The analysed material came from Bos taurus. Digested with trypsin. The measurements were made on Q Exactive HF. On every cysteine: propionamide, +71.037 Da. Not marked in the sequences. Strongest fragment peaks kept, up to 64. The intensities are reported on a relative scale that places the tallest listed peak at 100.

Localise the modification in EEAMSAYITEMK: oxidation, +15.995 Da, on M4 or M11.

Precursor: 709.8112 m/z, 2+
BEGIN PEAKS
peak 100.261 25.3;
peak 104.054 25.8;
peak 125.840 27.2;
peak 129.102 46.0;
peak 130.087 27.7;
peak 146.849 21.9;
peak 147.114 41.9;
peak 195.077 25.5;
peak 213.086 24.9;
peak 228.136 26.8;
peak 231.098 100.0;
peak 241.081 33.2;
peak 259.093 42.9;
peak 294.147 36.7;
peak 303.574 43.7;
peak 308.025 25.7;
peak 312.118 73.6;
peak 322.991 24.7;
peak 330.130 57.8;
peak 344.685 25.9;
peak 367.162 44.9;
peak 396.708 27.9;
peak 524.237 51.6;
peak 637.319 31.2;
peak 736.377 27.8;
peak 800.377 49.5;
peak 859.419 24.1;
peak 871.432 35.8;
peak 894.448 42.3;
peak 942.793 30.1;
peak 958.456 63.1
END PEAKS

The answer is M11, corresponding to EEAMSAYITEM[Oxidation]K. M11 accounts for y(4) at 524.237, y(6) at 800.377 and y(8) at 958.456, which M4 cannot do.

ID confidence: 99%
Annotation: 147.114 = y(1), 294.147 = y(2), 524.237 = y(4), 637.319 = y(5), 800.377 = y(6), 871.432 = y(7), 958.456 = y(8), 259.093 = b(2), 330.130 = b(3), 129.102 = y(1)-H2O, 130.087 = y(1)-NH3, 241.081 = b(2)-H2O, 312.118 = b(3)-H2O, 231.098 = a(2), 104.054 = imm M